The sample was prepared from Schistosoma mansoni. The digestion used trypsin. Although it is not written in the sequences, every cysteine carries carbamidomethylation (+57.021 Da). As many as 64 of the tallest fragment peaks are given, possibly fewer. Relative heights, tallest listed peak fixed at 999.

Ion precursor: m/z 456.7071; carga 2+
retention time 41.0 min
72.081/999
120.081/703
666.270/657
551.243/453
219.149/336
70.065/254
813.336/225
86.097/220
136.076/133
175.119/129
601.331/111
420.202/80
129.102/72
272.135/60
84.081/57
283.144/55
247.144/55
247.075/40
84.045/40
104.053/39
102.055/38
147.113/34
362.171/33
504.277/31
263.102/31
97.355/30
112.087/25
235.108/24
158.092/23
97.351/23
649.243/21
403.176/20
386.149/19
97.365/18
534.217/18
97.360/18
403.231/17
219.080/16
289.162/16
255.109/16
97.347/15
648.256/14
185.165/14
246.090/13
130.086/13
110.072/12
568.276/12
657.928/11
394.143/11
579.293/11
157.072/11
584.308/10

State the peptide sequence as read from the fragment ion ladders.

The precursor at m/z 456.7071, charge 2+, has a neutral mass of 911.400 Da.

The y series goes from the C-terminus, and its starting value is water plus a proton (19.018):
y1 175.119: +156.101 = R
y2 289.162: +114.043 = N
y3 420.202: +131.040 = M
y4 551.243: +131.041 = M
y5 666.270: +115.027 = D
y6 813.336: +147.066 = F
From the final y ion to the full peptide (MH+): 99.07 = V

Reading from the N-terminal end, the b series starts at a proton (1.007):
b2 247.144: +246.137 = a gap that may be F + V (this step gives no order)
b3 362.171: +115.027 = D

Calculated mass 911.399 Da; matched peptide VFDMMNR.

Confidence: 0.99
Explained peaks:
72.081,immonium V
120.081,immonium F
666.270,y5
551.243,y4
219.149,a2
813.336,y6
175.119,y1
420.202,y3
272.135,y2-NH3
247.144,b2
247.075,internal DM
104.053,immonium M
362.171,b3
263.102,internal FD
112.087,immonium R-NH3
235.108,internal FD-CO
158.092,y1-NH3
649.243,y5-NH3
403.176,y3-NH3
534.217,y4-NH3
219.080,internal DM-CO
289.162,y2
648.256,y5-H2O
246.090,internal MN
394.143,internal FDM